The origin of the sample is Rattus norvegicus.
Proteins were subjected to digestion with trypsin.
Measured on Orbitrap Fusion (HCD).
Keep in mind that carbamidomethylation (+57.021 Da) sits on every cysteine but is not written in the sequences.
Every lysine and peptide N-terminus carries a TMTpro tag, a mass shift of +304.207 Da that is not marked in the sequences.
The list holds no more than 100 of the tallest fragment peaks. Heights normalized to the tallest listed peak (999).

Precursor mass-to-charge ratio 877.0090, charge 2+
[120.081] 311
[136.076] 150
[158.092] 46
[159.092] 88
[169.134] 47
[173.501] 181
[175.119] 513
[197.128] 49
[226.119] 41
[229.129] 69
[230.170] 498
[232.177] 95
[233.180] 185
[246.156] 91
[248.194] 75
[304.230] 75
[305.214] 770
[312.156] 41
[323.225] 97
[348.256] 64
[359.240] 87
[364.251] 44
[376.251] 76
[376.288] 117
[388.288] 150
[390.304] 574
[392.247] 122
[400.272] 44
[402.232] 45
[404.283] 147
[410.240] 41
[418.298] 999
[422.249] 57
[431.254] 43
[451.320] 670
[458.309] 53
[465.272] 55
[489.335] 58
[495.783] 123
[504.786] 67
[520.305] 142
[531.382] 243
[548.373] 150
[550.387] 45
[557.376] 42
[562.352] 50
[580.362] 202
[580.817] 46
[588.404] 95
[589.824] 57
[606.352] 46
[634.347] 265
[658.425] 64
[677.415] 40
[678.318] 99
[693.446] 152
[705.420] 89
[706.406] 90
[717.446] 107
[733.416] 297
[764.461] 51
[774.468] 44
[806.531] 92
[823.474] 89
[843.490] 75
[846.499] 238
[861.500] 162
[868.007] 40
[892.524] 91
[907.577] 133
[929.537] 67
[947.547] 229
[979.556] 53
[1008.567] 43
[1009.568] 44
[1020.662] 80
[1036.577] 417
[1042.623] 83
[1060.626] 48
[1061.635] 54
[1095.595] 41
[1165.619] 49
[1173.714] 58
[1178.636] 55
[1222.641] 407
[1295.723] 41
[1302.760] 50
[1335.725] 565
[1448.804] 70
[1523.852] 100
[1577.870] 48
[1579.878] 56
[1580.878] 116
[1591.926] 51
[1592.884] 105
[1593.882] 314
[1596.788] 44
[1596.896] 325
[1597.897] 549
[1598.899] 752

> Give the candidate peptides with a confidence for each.
ILGEGSFSTVVLAR, 99%

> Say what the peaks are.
{"418.298": "b1", "305.214": "tag ion", "390.304": "a1", "1335.725": "y13", "175.119": "y1", "1036.577": "y10", "1222.641": "y12", "120.081": "immonium F", "531.382": "b2", "861.500": "b6", "717.446": "b4", "588.404": "b3", "892.524": "y8", "246.156": "y2", "359.240": "y3", "843.490": "b6-H2O", "229.129": "y2-NH3", "658.425": "y6", "1178.636": "b9-H2O", "458.309": "y4", "979.556": "y9", "1165.619": "y11", "158.092": "y1-NH3", "774.468": "b5", "1009.568": "b7 13C", "1008.567": "b7", "557.376": "y5", "1095.595": "b8", "1295.723": "b10", "868.007": "precursor-H2O++"}

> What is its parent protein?
3-phosphoinositide-dependent protein kinase 1 (Pdpk1, O55173), residues 90 to 103.

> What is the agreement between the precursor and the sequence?
The m/z should be 877.0126 in theory, so the error is -4.1 ppm.

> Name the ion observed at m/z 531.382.
The ion observed at m/z 531.382 is b2. It represents the first 2 residues (IL), charge 1+.